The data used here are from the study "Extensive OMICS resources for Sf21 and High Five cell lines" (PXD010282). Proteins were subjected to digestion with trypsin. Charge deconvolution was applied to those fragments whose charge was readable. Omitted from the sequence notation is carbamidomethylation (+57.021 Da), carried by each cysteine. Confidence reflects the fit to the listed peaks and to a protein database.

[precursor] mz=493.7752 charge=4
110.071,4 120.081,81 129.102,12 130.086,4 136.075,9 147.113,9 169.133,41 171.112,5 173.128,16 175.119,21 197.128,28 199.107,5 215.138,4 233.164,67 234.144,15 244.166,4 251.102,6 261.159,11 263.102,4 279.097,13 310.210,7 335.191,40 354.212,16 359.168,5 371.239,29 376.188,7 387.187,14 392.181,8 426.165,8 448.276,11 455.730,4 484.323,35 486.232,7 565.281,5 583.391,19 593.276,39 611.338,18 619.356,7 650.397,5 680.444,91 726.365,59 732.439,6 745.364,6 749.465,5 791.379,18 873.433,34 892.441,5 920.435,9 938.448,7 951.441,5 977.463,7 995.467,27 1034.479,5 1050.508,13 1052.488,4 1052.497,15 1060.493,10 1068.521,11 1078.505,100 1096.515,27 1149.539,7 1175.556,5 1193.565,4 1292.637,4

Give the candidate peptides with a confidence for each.
SDRPHPTFGTPVPVLPVR (near certain)

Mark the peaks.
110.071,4 [imm. H] 120.081,81 [imm. F] 129.102,12 [?] 130.086,4 [?] 136.075,9 [?] 147.113,9 [?] 169.133,41 [PV-28 internal] 171.112,5 [PT-28 internal] 173.128,16 [?] 175.119,21 [y1] 197.128,28 [PV internal] 199.107,5 [PT internal] 215.138,4 [?] 233.164,67 [?] 234.144,15 [?] 244.166,4 [?] 251.102,6 [?] 261.159,11 [?] 263.102,4 [?] 279.097,13 [?] 310.210,7 [PVL internal] 335.191,40 [?] 354.212,16 [y3-17] 359.168,5 [b3] 371.239,29 [y3] 376.188,7 [?] 387.187,14 [b7-18^2] 392.181,8 [?] 426.165,8 [?] 448.276,11 [?] 455.730,4 [?] 484.323,35 [y4] 486.232,7 [?] 565.281,5 [a5] 583.391,19 [y5] 593.276,39 [b5] 611.338,18 [?] 619.356,7 [?] 650.397,5 [?] 680.444,91 [y6] 726.365,59 [?] 732.439,6 [?] 745.364,6 [?] 749.465,5 [?] 791.379,18 [b7] 873.433,34 [?] 892.441,5 [?] 920.435,9 [b8-18] 938.448,7 [b8] 951.441,5 [?] 977.463,7 [b9-18] 995.467,27 [b9] 1034.479,5 [?] 1050.508,13 [?] 1052.488,4 [?] 1052.497,15 [?] 1060.493,10 [?] 1068.521,11 [a10] 1078.505,100 [b10-18] 1096.515,27 [b10] 1149.539,7 [?] 1175.556,5 [b11-18] 1193.565,4 [b11] 1292.637,4 [b12]